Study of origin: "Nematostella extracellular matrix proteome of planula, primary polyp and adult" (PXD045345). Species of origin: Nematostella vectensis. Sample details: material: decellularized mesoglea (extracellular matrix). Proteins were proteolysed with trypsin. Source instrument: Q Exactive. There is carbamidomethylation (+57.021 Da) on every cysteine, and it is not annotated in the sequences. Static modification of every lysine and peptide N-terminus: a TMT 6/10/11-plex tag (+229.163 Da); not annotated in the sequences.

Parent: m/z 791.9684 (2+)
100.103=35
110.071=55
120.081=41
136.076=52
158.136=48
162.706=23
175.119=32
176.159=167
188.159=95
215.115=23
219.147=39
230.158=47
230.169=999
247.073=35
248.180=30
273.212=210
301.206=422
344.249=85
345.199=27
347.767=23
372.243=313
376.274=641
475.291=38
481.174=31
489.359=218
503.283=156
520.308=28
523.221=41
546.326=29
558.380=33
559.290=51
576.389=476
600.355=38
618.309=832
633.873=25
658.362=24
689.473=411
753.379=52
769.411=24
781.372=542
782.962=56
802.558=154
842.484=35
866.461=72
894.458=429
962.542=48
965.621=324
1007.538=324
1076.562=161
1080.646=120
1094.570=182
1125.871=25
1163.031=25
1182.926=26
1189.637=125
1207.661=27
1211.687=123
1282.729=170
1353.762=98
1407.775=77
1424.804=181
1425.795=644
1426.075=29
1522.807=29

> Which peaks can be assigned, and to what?
230.169 is intact tag, 618.309 is b4, 376.274 is y1, 781.372 is b5, 576.389 is y3, 894.458 is b6, 301.206 is b1, 689.473 is y4, 965.621 is y6, 1007.538 is b7, 372.243 is b2, 489.359 is y2, 273.212 is a1, 1094.570 is b8, 1282.729 is y9, 1076.562 is b8-H2O, 503.283 is b3, 802.558 is y5, 1189.637 is b9-H2O, 1211.687 is y8, 1080.646 is y7, 344.249 is a2, 866.461 is a6, 782.962 is prec-H2O^2+, 753.379 is a5, 136.076 is Imm-Y, 523.221 is internal MDYI, 475.291 is a3, 247.073 is internal MD, 558.380 is y3-H2O, 481.174 is internal AMDY, 1207.661 is b9

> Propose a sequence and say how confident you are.
AAMDYILSIK 0.99

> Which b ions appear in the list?
b1, b2, b3, b4, b5, b6, b7, b8 and b9.

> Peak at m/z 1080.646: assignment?
The ion y7 gives the peak at m/z 1080.646; it corresponds to the last 7 residues (DYILSIK), charge 1+.